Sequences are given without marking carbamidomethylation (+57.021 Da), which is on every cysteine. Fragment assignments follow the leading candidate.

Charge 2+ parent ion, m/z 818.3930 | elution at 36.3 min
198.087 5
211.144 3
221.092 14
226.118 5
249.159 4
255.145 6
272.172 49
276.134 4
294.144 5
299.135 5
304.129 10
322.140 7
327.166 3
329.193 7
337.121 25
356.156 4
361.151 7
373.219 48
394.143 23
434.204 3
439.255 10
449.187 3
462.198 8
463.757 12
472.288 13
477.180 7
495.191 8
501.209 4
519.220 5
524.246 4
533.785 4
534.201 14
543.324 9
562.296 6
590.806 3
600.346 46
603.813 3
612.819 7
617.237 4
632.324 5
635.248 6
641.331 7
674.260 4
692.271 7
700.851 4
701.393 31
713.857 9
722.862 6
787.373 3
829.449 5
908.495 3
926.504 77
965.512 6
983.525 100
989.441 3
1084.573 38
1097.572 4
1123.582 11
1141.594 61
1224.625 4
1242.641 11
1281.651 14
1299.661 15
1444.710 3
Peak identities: 221.09: int YG, 226.12: int PQ, 255.15: y2-NH3, 272.17: y2, 304.13: int YGT-H2O, 322.14: int YGT, 327.17: int PQT, 337.12: b2, 373.22: y3, 394.14: b3, 463.76: y9²⁺, 472.29: y4, 477.18: b4-H2O, 495.19: b4, 533.79: y11-H2O²⁺, 534.20: b5-H2O, 543.32: y5, 562.30: y12-H2O²⁺, 600.35: y6, 612.82: y13-H2O²⁺, 635.25: b6-H2O, 641.33: y14-H2O²⁺, 692.27: b7-H2O, 701.39: y7, 722.86: y15-H2O²⁺, 829.45: y8, 908.50: y9-H2O, 926.50: y9, 965.51: y10-H2O, 983.53: y10, 1084.57: y11, 1123.58: y12-H2O, 1141.59: y12, 1224.63: y13-H2O, 1242.64: y13, 1281.65: y14-H2O, 1299.66: y14, 1444.71: y15-H2O
Ranked matches:
#1 [Acetyl]-MYGTGTGPQTGAVTPR (prob. 0.99)
Modifications: acetylation on the N-terminus
Theoretical neutral mass: 1634.7723 Da
Mass error: -0.5 ppm
Matched intensity: 85%
From protein: Fatty acid synthase subunit beta (CTHT_0037750, G0S867)
Species: Chaetomium thermophilum
Measured neutral mass: 1634.771 Da
Order not fixed by the main ion series: M1-Y2, P15-R16

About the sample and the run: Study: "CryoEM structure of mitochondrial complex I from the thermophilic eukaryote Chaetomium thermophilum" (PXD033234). The sample material stems from Thermochaetoides thermophila. The sample: material: purified mitochondrial complex I. enzyme=trypsin. Instrument: Orbitrap Fusion Lumos; fragmentation: HCD.